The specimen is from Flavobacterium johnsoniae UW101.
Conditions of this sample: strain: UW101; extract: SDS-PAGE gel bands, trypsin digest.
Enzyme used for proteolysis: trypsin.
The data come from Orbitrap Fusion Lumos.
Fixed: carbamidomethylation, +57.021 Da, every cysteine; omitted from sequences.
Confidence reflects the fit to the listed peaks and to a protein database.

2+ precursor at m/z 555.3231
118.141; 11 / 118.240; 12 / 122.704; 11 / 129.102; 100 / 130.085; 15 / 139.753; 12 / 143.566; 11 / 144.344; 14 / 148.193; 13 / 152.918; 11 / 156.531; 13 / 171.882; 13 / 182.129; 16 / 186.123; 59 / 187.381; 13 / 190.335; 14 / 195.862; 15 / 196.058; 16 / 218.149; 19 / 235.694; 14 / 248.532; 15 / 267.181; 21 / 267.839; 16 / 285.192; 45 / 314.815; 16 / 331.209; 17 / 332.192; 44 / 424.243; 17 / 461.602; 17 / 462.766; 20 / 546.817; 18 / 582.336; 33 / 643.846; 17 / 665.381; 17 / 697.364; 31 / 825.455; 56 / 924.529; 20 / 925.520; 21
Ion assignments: y2 at 218.149, y3 at 332.192, y5 at 582.336, y6 at 697.364, y7 at 825.455, y8 at 924.529, y8^2 at 462.766, b2 at 186.123, b3 at 285.192, y1-H2O at 129.102, y1-NH3 at 130.085, b3-H2O at 267.181, parent-NH3^2 at 546.817
Putative peptide: GKVKDHINAK (prob. 99%)
Monoisotopic mass: 1108.6353 Da
Precursor error: -3.3 ppm
Intensity explained: 57%
Source protein: Cysteine desulfurase (Fjoh_1178, A5FKQ2)
Residues: 73-82
Organism: Flavobacterium johnsoniae